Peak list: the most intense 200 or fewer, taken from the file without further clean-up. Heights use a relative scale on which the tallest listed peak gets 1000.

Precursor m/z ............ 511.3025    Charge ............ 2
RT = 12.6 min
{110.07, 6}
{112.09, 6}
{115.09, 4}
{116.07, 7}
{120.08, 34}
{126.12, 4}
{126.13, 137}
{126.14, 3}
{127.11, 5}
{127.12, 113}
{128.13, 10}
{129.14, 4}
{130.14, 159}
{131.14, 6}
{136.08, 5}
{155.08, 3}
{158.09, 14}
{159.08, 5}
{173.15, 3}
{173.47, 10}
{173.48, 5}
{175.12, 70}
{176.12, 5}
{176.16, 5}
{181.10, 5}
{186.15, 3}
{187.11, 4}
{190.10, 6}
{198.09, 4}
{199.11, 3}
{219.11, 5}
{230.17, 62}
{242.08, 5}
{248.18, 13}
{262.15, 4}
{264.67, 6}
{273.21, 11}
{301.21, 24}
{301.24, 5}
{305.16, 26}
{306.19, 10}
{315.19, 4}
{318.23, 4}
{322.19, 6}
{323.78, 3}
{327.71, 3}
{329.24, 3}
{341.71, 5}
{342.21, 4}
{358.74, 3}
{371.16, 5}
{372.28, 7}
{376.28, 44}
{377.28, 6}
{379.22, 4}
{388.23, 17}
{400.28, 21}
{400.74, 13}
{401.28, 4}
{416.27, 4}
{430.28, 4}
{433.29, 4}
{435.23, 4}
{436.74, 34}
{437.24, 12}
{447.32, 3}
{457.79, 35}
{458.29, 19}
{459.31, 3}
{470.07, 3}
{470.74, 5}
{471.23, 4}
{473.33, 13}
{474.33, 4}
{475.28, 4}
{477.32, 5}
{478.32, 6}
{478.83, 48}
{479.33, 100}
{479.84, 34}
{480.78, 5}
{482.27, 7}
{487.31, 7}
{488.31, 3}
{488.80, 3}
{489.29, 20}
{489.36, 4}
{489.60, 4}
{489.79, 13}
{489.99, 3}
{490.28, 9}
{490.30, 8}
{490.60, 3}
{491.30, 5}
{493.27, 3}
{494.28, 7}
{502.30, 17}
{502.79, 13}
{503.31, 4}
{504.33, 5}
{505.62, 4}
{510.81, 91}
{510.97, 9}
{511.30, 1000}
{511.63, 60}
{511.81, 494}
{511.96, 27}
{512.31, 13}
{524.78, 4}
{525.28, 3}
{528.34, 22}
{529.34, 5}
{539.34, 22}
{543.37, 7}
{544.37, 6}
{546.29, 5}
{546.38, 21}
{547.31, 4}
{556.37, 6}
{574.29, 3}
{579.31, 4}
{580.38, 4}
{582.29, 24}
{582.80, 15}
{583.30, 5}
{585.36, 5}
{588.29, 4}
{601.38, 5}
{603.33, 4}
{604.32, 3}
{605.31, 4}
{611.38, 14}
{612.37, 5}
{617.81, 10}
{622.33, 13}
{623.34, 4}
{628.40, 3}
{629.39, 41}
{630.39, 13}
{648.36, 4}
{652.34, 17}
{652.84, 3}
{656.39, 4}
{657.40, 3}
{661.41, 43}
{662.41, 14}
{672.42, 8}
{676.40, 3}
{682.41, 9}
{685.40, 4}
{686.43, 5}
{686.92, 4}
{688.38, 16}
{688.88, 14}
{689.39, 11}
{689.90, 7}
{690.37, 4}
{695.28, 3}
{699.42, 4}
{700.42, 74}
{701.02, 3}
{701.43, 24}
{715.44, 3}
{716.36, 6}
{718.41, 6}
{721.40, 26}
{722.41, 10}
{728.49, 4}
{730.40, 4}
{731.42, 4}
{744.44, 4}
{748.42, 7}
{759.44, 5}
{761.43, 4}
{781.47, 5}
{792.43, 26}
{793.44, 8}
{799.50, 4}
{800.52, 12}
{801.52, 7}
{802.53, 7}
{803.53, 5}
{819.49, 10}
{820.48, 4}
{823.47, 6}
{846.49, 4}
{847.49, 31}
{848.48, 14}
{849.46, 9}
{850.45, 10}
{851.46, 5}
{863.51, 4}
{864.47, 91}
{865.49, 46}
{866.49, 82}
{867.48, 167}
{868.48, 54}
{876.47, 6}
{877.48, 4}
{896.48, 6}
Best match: (tmt)-AVQTAFR, probability 98%
Molecular formula: C43[13C]4H77N12[15N]O12; Precursor error: -1.4 ppm; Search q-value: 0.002; Taxon: Chlamydomonas reinhardtii; Observed mass: 1020.590 Da; Order not shown by the fragments: none
Peak labels:
m/z 112.09: R-NH3 immonium
m/z 120.08: F immonium
m/z 126.12: tag reporter
m/z 126.13: tag reporter
m/z 127.12: tag reporter
m/z 128.13: tag reporter
m/z 129.14: tag reporter
m/z 130.14: tag reporter
m/z 131.14: tag reporter
m/z 158.09: y1-NH3
m/z 175.12: y1
m/z 176.12: y1 isotope
m/z 230.17: tag ion
m/z 273.21: a1
m/z 301.21: b1
m/z 305.16: y2-NH3
m/z 322.19: y2
m/z 372.28: a2
m/z 400.28: b2
m/z 494.28: y4
m/z 502.79: prec-NH3++
m/z 511.30: prec++
m/z 511.81: prec++ isotope
m/z 512.31: prec++ 2nd isotope
m/z 528.34: b3
m/z 529.34: b3 isotope
m/z 604.32: y5-H2O
m/z 605.31: y5-NH3
m/z 611.38: b4-H2O
m/z 612.37: b4-H2O isotope
m/z 622.33: y5
m/z 623.34: y5 isotope
m/z 629.39: b4
m/z 630.39: b4 isotope
m/z 682.41: b5-H2O
m/z 700.42: b5
m/z 701.43: b5 isotope
m/z 721.40: y6
m/z 722.41: y6 isotope
m/z 847.49: b6

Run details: Species: Chlamydomonas reinhardtii. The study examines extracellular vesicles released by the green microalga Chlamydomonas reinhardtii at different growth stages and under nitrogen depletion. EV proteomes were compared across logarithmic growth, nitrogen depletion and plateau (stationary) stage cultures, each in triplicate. Sample details: material: extracellular vesicles from culture medium. Proteins were cut into peptides with trypsin. Which instrument and fragmentation? Orbitrap Fusion and HCD.